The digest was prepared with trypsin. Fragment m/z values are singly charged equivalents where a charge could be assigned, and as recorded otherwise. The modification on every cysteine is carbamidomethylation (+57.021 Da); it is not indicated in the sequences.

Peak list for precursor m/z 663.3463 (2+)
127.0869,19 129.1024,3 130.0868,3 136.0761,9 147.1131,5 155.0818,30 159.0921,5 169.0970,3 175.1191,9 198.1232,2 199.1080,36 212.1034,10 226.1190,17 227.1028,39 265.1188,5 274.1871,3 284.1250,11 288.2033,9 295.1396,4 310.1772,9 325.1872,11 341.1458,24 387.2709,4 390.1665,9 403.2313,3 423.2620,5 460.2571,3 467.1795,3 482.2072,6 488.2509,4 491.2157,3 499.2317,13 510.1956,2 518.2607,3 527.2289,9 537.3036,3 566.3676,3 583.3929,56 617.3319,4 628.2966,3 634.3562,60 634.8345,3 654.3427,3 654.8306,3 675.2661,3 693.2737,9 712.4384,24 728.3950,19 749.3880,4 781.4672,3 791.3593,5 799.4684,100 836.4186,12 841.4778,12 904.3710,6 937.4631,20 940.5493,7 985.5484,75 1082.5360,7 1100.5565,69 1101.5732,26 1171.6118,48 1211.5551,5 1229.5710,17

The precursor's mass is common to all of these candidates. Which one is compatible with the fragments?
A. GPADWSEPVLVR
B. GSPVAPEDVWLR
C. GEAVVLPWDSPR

A fits best. Count of matched b and y ions: 13 for A, 3 for B and 2 for C.

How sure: secure, 99%
Peak identities: 127.0869 -> a2, 155.0818 -> b2, 159.0921 -> immonium W, 169.0970 -> PA internal, 175.1191 -> y1, 198.1232 -> a3, 199.1080 -> EP-CO internal, 226.1190 -> b3, 227.1028 -> EP internal, 274.1871 -> y2, 284.1250 -> PAD internal, 341.1458 -> b4, 387.2709 -> y3, 499.2317 -> a5, 527.2289 -> b5, 566.3676 -> y5-NH3, 583.3929 -> y5, 634.8345 -> y11++, 654.3427 -> prec-H2O++, 654.8306 -> prec-NH3++, 712.4384 -> y6, 799.4684 -> y7, 985.5484 -> y8, 1171.6118 -> y10